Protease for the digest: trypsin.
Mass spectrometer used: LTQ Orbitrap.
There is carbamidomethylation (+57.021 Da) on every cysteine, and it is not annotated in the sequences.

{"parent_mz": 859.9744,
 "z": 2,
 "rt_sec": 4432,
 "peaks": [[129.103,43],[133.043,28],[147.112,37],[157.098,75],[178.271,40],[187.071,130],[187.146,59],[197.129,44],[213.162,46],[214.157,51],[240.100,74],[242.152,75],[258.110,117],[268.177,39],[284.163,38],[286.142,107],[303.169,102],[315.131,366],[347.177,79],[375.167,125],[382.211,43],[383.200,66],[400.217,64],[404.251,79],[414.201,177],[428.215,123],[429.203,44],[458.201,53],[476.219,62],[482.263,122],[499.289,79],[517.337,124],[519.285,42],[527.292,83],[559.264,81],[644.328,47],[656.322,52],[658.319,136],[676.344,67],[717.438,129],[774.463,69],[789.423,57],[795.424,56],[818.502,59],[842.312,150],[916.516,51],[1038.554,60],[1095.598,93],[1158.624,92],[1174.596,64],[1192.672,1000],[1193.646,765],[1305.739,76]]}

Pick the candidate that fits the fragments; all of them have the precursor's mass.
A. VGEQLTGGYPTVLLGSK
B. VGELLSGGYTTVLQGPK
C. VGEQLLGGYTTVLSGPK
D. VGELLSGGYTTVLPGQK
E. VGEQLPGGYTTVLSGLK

E. Number of matched b and y ions: 10 for A, 3 for B, 7 for C, 3 for D and 12 for E.

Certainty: 0.99
Labelled peaks:
  129.103 a2
  147.112 y1
  157.098 b2
  286.142 b3
  315.131 GEQ internal
  375.167 PGGY internal
  404.251 y4
  414.201 b4
  428.215 GEQL internal
  476.219 PGGYT internal
  499.289 a5
  517.337 y5
  527.292 b5
  717.438 y7
  818.502 y8
  1095.598 y11
  1192.672 y12
  1305.739 y13